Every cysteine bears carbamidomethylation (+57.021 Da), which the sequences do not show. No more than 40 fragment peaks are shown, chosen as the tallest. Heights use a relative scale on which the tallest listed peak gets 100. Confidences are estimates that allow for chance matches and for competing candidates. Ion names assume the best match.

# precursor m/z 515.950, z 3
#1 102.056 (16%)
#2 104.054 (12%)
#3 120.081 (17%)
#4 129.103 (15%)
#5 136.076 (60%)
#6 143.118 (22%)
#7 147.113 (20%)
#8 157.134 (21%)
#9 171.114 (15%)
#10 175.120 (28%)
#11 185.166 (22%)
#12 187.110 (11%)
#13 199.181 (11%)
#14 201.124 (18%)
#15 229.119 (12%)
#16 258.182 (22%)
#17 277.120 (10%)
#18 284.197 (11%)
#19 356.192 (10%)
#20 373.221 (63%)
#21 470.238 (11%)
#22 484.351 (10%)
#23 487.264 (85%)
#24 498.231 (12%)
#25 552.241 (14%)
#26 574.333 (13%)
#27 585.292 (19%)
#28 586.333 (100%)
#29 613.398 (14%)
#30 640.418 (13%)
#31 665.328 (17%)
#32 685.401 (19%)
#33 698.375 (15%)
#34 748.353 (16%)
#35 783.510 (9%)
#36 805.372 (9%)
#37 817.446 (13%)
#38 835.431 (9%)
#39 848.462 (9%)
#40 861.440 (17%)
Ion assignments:
  102.056 E immonium
  136.076 Y immonium
  143.118 a2
  171.114 b2
  175.120 y1
  201.124 internal-ID-28
  229.119 internal-ID
  284.197 b3
  356.192 y3-17
  373.221 y3
  470.238 y4-17
  487.264 y4
  586.333 y5
  685.401 y6
  698.375 b7
  848.462 y7
  861.440 b8
Call: IGIIDGEYVVNPTR (0.99)
Formula: C69H112N18O22 | Calculated monoisotopic mass: 1544.8199 Da | Intensity explained: 61% | Species: Homo sapiens

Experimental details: The biological source of the sample is Homo sapiens. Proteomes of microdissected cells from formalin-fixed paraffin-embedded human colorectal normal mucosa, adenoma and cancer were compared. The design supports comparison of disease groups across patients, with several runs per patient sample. Recorded for this sample: material: colorectal tissue, microdissected cells (FFPE); clinical group: adenoma. The protein sample was treated with trypsin for digestion. The data were collected using HCD fragmentation.